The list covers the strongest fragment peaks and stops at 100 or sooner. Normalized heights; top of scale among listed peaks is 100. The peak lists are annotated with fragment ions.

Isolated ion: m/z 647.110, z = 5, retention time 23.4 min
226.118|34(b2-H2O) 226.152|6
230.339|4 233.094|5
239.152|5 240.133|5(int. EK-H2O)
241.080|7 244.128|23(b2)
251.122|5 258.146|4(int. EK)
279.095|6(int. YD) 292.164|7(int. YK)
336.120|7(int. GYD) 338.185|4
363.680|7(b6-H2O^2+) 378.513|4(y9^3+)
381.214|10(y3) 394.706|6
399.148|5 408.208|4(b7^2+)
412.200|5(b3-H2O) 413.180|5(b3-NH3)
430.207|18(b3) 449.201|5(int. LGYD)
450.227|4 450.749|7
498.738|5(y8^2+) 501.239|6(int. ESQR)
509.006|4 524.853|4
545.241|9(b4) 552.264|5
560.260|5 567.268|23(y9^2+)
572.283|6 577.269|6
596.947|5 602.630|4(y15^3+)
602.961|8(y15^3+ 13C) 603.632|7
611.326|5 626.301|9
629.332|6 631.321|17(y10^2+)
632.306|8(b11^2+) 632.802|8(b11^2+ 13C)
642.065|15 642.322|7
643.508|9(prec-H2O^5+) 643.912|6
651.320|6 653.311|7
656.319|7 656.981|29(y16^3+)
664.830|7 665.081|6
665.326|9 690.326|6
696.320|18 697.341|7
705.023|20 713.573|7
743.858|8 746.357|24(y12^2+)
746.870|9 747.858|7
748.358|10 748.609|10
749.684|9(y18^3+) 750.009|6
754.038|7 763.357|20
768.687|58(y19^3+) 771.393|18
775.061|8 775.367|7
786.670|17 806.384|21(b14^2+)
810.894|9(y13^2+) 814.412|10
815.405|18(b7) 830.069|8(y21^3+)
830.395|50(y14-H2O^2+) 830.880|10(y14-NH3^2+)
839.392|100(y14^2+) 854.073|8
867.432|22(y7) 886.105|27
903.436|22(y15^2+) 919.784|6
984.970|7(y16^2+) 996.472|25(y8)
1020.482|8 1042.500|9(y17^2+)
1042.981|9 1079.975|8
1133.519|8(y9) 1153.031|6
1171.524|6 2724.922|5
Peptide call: DKWDKAALGYDYKGETEKHESQRDYAK
Confidence: very strong, 99%
Competing matches: nothing close
PTMs: none; Molecular formula: C142H211N39O48; Monoisotopic mass: 3230.5269 Da; Cleavages seen: 18 of 26; Protein match: Hematopoietic lineage cell-specific protein (HCLS1, P14317); Location: 166-192; Neutral mass: 3230.514 Da; Residues whose order the peaks leave open: D1-K2, K5-A6, T16-E17, S21-D24, Y25-K27

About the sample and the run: Sampled organism(s): Homo sapiens. Conditions of this sample: clinical group: rheumatoid arthritis; material: CD14+ monocytes; method: LC-MS/MS Q Exactive. Peptides were produced with trypsin as the protease. Fragmentation used: HCD.